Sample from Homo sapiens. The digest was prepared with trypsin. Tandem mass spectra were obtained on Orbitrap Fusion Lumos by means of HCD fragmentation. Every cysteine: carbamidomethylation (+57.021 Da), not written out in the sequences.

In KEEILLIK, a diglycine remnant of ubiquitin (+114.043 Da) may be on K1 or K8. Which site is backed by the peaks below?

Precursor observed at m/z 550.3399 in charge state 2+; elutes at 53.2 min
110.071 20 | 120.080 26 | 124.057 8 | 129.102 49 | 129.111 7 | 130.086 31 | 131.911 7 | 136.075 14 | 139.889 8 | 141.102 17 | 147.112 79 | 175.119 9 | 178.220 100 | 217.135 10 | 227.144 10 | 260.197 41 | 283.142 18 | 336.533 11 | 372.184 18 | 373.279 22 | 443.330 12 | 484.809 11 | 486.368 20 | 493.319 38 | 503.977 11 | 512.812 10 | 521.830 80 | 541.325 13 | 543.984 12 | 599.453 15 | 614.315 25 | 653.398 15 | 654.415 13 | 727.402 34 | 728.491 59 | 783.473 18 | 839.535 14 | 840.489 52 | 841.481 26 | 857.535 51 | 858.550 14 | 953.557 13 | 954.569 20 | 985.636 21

The modified site is K1, giving K(gg)EEILLIK. The fragment evidence, y1 at 147.112, y6 at 728.491 and b6 at 840.489, agrees with K1 but not with K8.

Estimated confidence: 0.99
Annotation: 129.102 y1-H2O, 130.086 y1-NH3, 147.112 y1, 260.197 y2, 372.184 b2, 373.279 y3, 486.368 y4, 541.325 prec-H2O++, 599.453 y5, 614.315 b4, 727.402 b5, 728.491 y6, 839.535 y7-H2O, 840.489 b6, 857.535 y7, 953.557 b7